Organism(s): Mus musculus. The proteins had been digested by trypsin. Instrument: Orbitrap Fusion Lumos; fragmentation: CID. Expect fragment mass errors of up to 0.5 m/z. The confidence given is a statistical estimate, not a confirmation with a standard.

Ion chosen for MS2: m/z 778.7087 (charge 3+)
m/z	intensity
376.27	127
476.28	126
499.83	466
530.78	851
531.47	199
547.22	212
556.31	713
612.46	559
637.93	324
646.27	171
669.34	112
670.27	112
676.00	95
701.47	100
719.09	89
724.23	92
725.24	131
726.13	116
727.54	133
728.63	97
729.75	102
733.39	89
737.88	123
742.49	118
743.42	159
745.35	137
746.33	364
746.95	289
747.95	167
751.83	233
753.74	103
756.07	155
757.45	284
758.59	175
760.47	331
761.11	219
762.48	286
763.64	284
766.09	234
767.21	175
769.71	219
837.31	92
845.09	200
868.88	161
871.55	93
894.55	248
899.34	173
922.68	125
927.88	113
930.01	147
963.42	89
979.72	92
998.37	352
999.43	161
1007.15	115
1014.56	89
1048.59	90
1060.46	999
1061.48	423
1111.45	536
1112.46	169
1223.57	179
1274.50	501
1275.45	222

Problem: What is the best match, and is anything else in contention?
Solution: [+229.1629]-C[+57.0215]YC[+57.0215]ADVIYPM[+15.9949]AVVATAER (prob. 0.99)

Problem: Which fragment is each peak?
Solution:
y10	1060.46
y10++	530.78
b7++	556.31
y11++	612.46
b7	1111.45
b8	1274.50
b6++	499.83
y10 isotope	1061.48
b6	998.37
b8++	637.93
b13++	894.55
b8 isotope	1275.45
y5	547.22
b12++	845.09
y11	1223.57
b5	899.34
y6	646.27
b7 isotope	1112.46
b6 isotope	999.43
b14++	930.01
y7	745.35
y4	476.28
y12++	669.34
y9	963.42